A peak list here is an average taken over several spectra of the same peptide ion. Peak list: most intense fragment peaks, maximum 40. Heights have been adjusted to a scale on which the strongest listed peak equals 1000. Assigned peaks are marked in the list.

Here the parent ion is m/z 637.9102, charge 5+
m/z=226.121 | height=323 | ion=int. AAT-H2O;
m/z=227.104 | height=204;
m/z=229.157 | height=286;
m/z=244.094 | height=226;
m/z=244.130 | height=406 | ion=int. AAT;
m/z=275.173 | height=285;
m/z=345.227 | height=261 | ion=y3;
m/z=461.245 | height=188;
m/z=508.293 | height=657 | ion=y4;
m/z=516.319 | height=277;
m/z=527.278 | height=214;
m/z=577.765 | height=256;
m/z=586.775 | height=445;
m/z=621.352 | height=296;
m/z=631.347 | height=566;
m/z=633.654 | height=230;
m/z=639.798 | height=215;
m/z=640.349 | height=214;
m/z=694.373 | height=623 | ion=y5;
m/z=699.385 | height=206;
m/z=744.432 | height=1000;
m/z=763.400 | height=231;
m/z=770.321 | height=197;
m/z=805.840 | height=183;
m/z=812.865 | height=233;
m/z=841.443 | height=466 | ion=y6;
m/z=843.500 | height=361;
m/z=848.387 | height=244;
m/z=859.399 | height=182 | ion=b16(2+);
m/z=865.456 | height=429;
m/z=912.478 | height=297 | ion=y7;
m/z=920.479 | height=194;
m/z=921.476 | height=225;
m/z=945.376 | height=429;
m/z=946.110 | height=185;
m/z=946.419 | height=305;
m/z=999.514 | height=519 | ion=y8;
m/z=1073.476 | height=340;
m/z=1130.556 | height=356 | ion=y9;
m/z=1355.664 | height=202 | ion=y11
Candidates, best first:
  IAATM(ox)DNAQKGEIM(ox)PNIPQMSAFWYAVR (prob. 0.85)
Modified residues: oxidation on M5 and oxidation on M14; Formula: C140H217N37O42S3; Calculated mass: 3184.5144 Da; Share of listed intensity explained: 33%; Bonds covered: 9 of 27

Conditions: The origin of the sample is Escherichia coli. Method used for fragmentation: HCD.